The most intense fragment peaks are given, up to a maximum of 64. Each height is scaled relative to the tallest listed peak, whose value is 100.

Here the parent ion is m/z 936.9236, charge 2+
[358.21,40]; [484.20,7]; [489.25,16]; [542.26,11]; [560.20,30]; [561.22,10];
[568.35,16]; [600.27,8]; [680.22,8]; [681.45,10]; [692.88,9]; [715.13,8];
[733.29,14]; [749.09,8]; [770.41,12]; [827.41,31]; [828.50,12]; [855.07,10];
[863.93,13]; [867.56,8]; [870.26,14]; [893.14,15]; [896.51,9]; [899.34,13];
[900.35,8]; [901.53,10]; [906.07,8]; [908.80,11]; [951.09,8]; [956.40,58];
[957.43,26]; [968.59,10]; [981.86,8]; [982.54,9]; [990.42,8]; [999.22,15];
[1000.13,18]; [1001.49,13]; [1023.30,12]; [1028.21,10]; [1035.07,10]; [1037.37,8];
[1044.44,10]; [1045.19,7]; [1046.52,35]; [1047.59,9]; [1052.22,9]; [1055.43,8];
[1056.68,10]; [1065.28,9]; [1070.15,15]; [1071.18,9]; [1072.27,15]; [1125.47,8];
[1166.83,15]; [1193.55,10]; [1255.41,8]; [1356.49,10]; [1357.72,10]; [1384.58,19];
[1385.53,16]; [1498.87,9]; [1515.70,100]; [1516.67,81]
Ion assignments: y3 +PLE 358.21 | y4 +M 489.25 | y9 1046.52 | y10 +F 1193.55 | y11 +Y 1356.49 | b5 680.22 | b6 +F 827.41 | b7 +E 956.40 | b10 +PTT 1255.41 | b11 +E 1384.58 | b11^2 692.88 | b12 +M 1515.70 | y5-H2O 600.27 | b6 13C 828.50 | b7 13C 957.43 | y9 13C 1047.59 | b11 13C 1385.53 | b12 13C 1516.67
Candidate: DC(+57.02)IKYFEPTTEMPLE (confident, 99%)
Modified residues: carbamidomethylation on C2
Calculated mass: 1871.8321 Da
Precursor mass error: +0.3 ppm
From protein: Probable anthranilate synthase component 1 (trp3, O94582)
Residues: 115-129
Protein's organism: Schizosaccharomyces pombe
Stretches of unproven order: D1-K4, P8-T10, P13-E15

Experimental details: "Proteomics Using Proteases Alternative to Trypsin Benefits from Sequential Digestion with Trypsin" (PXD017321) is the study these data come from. Sample origin: Schizosaccharomyces pombe OY26. Conditions of this sample: strain: oy26; material: whole cell lysate; extract: in-gel digest with AspN. The digest was prepared with Asp-N. Spectra were recorded on LTQ Orbitrap Elite using CID fragmentation. Fragments were measured at unit resolution, so match them within 0.5 m/z.